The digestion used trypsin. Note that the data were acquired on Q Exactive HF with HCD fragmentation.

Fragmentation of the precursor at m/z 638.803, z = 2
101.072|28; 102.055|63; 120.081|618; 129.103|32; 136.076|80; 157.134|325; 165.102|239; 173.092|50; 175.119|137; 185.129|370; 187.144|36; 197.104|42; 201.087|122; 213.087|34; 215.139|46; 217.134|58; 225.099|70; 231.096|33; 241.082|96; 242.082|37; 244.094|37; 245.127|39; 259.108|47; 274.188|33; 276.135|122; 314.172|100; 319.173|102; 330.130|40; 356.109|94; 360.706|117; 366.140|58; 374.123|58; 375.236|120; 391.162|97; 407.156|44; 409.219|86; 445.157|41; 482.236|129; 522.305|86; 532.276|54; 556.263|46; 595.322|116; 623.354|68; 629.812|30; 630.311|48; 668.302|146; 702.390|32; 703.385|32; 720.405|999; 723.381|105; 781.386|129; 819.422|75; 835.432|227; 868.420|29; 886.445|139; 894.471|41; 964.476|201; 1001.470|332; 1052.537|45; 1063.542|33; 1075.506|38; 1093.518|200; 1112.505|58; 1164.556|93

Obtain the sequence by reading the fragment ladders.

The neutral mass calculated from the precursor m/z 638.803 and charge 2+ is 1275.591 Da.

The y-ion series, read from the C-terminus, with a start of 19.018 (water plus a proton):
y1 175.119: +156.101 = R
y3 319.173: +144.054 = a mass that would fit G + S
y4 482.236: +163.063 = Y
y5 595.322: +113.086 = L/I
y6 723.381: +128.059 = Q
y7 886.445: +163.064 = Y
y8 1001.470: +115.025 = D
MH+ minus the last y ion: 275.13 = a mass that would fit F + Q, or K + M(+15.99)

b ladder (N-terminus first), start = proton (1.007):
b2 276.135: +275.128 = a mass that would fit F + Q, or K + M(+15.99)
b3 391.162: +115.027 = D

The steps fix {275.128}DYQLY{144.054}R, where a mass stands for residues that they leave open. I and L are not distinguished.

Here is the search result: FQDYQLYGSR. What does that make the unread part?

275.128 = FQ (calculated 275.127)
144.054 = GS (calculated 144.053)
Peptide mass: 1275.588 Da (calculated).

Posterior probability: 0.99
Peak identities:
120.081 → immonium F
1001.470 → y8
886.445 → y7
175.119 → y1
482.236 → y4
276.135 → b2
595.322 → y5
723.381 → y6
319.173 → y3
391.162 → b3
136.076 → immonium Y
1112.505 → y9-NH3
259.108 → b2-NH3
556.263 → y9-H2O^2
407.156 → internal QDY
245.127 → y2-NH3
101.072 → immonium Q
Probably mixed in: LAEEDPTFTVR, charge 2, m/z 639.33; its peaks: b2 185.129, y2 274.188, b3 314.172, y3 375.236, y4 522.305, y5 623.354, y6 720.405, y7 835.432, y8 964.476, y9 1093.518, y10 1164.556